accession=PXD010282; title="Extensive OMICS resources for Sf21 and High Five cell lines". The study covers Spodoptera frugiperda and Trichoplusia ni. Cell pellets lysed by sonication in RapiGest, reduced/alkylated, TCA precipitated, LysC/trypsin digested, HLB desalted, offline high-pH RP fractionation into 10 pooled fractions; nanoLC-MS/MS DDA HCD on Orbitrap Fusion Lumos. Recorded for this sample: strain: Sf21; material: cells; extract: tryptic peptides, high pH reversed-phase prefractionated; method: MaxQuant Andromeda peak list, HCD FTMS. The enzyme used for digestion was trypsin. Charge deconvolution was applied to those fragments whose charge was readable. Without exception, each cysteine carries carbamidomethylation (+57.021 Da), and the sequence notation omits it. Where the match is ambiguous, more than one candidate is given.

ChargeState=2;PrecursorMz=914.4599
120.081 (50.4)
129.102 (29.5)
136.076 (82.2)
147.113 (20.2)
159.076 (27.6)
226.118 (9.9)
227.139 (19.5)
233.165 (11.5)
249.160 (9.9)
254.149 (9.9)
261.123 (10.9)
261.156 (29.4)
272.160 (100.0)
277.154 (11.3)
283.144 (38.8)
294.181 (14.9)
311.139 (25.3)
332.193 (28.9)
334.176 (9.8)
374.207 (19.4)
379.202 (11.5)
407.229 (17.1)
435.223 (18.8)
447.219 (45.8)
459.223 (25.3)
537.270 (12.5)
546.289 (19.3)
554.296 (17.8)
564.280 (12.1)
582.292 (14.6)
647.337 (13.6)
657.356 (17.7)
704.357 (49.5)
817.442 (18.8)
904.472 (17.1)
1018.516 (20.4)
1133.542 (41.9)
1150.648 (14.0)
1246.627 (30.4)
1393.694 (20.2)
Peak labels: y1+ +K at 147.113, y2+ +N at 261.156, y3+ +A at 332.193, y4+ +D at 447.219, y5+ +V at 546.289, y6+ +T at 647.337, y7+ +G at 704.357, y8+ +L at 817.442, y9+ +S at 904.472, y10+ +N at 1018.516, y11+ +D at 1133.542, y12+ +I at 1246.627, y13+ +F at 1393.694, b2+ +TG at 159.076, b3+ +L at 272.160, b4+ +Y at 435.223, b5+ +F at 582.292, y1-H2O+ at 129.102, b3-H2O+ at 254.149, b5-H2O+ at 564.280, a4+ at 407.229, a5+ at 554.296, internal-LY-CO at 249.160, internal-LY at 277.154, internal-YF-CO at 283.144, internal-YF at 311.139, internal-GLY at 334.176, imm. F at 120.081, imm. Y at 136.076
Proposed peptide: TGLYFIDNSLGTVDANK
Probability: 0.99
PTMs: none
Elemental formula: C81H126N20O28
Cleavages seen: 15 of 16
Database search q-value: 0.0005
Protein: SFRICE_013364 (SFRICE_013364, A0A2H1WIY4)
Position in protein: 336-352
Neutral mass: 1826.905 Da
Stretches of unproven order: T1-G2